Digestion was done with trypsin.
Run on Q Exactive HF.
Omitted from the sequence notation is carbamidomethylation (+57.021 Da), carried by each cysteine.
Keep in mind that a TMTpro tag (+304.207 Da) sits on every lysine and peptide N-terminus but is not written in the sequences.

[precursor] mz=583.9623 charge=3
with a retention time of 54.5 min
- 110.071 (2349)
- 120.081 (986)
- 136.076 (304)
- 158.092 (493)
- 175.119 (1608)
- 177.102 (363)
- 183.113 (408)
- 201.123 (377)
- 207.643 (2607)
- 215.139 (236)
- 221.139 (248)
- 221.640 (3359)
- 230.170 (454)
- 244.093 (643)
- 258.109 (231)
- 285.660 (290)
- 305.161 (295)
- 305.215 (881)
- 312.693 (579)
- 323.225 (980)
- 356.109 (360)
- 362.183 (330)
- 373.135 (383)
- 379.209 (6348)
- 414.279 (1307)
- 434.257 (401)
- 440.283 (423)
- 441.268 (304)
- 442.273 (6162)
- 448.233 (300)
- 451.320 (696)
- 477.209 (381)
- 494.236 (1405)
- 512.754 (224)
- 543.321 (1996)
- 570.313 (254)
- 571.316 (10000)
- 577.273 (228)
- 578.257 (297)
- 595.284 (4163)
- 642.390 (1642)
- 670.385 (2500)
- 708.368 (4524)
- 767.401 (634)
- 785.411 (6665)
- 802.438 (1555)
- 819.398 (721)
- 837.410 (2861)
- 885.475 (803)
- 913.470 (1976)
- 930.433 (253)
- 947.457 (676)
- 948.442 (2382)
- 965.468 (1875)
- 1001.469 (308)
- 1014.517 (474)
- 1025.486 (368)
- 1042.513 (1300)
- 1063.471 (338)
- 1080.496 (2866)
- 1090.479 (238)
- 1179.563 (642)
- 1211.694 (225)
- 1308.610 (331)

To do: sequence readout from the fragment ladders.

Precursor at m/z 583.9623 and 3+, hence neutral mass 1748.865 Da.

y series from the C-terminal end, starting value H2O + H+ (19.018):
y1 175.119: +156.101 = R
y3 379.209: +204.090 = possibly F + G
y4 494.236: +115.027 = D
y5 595.284: +101.048 = T
y6 708.368: +113.084 = L/I
y7 837.410: +129.042 = E
y8 965.468: +128.058 = Q
y9 1080.496: +115.028 = D
y10 1179.563: +99.067 = V
y11 1308.610: +129.047 = E
Last y -> MH+ (whole peptide): 441.26 = H with the terminal +304.21

For the b series, read from the N-terminus and start from a proton (1.007):
b1 442.273: +441.266 = H with the terminal +304.21
b2 571.316: +129.043 = E
b3 670.385: +99.069 = V
b4 785.411: +115.026 = D
b5 913.470: +128.059 = Q
b6 1042.513: +129.043 = E

The steps fix HEVDQELTD[204.090 Da]R, where a mass stands for residues that they leave open. Mass does not tell L from I, so L stands for either.

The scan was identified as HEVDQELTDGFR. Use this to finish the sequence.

204.090 = GF (calculated 204.090)
Whole peptide: calculated 1748.865 Da, measured 1748.865.

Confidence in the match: firm
Peak annotations: y1 175.12, y3 379.21, y4 494.24, y5 595.28, y6 708.37, y7 837.41, y8 965.47, y9 1080.50, y10 1179.56, y11 1308.61, b1 442.27, b1++ 221.64, b2 571.32, b3 670.39, b4 785.41, b5 913.47, b6 1042.51, y1-NH3 158.09, y2-NH3 305.16, y3-NH3 362.18, y4-NH3 477.21, y5-H2O 577.27, y5-NH3 578.26, y7-H2O 819.40, y8-H2O 947.46, y8-NH3 948.44, y9-NH3 1063.47, b4-H2O 767.40, b5-H2O++ 448.23, b6-NH3 1025.49, b6-H2O++ 512.75, a1 414.28, a2 543.32, a3 642.39, a5 885.48, a6 1014.52, internal LT 215.14, internal DQ 244.09, internal QE 258.11, internal DQE 373.14, immonium H 110.07, immonium F 120.08, tag ion 305.22